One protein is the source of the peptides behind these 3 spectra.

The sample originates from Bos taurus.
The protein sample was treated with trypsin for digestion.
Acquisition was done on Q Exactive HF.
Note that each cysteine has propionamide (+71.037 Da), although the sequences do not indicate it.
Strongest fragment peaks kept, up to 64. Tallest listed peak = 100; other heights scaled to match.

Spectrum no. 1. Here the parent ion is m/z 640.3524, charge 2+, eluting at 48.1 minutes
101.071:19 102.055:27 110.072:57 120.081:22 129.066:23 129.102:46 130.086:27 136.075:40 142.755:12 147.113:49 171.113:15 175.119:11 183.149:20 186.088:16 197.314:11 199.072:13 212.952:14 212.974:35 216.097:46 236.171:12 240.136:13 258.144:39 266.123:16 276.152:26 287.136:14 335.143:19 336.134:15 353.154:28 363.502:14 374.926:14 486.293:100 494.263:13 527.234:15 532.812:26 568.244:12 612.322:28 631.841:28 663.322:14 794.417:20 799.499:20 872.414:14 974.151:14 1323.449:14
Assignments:
147.113,y(1) +K
276.152,y(2) +E
486.293,y(4) +PL
799.499,y(7) +SLI
532.812,y(9)^2 +HQ
216.097,b(2) +TN
353.154,b(3) +H
568.244,b(5) +QS
794.417,b(7) +LI
129.102,y(1)-18
130.086,y(1)-17
258.144,y(2)-18
199.072,b(2)-17
335.143,b(3)-18
336.134,b(3)-17
663.322,b(6)-18
494.263,b(9)-17^2
631.841,p-17^2
266.123,int HQ
101.071,immonium Q
102.055,immonium E
110.072,immonium H
Candidate: TNHQSLIPLEK
Chance of being right: 99%

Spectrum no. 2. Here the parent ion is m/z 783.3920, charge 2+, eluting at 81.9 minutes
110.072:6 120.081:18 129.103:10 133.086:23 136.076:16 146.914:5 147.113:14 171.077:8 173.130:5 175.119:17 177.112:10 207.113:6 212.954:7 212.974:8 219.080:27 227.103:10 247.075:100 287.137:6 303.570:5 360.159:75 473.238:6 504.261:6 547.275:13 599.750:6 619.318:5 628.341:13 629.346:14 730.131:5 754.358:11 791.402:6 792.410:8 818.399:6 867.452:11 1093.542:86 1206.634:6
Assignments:
147.113,y(1) +K
504.261,y(4) +DLE
754.358,y(6) +SY
867.452,y(7) +L
1093.542,y(9) +PE
547.275,y(9)^2
1206.634,y(10) +I
247.075,b(2) +DM
360.159,b(3) +I
473.238,b(4) +I
129.103,y(1)-18
219.080,a(2)
227.103,int PE
136.076,immonium Y
Candidate: DMIIPELSYDLEK
Chance of being right: 99%

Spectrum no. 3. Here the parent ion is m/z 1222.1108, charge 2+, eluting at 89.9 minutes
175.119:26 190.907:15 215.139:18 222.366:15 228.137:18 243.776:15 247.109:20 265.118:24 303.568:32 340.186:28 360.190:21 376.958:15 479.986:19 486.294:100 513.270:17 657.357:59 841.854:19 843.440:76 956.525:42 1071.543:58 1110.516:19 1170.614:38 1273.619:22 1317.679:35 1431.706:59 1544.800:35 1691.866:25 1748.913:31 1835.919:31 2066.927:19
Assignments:
486.294,y(4)
657.357,y(6) +GN
843.440,y(7) +W
956.525,y(8) +I
1071.543,y(9) +D
1170.614,y(10) +V
1317.679,y(11) +F
1431.706,y(12) +N
1544.800,y(13) +L
1691.866,y(14) +F
1748.913,y(15) +G
1835.919,y(16) +S
265.118,b(2) +YT
1273.619,b(11)
247.109,b(2)-18
360.190,b(3)-18
215.139,int TI
340.186,int PLE
Candidate: YTITESGFLNFVDIWGNPLEK
Chance of being right: 99%

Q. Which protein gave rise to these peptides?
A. Acyl-CoA thioesterase 4 (DNAL1, F1MS49).

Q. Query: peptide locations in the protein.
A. DMIIPELSYDLEK (269-281), YTITESGFLNFVDIWGNPLEK (282-302), TNHQSLIPLEK (303-313).

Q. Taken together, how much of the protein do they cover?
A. They account for 45 of the protein's 421 residues (11%).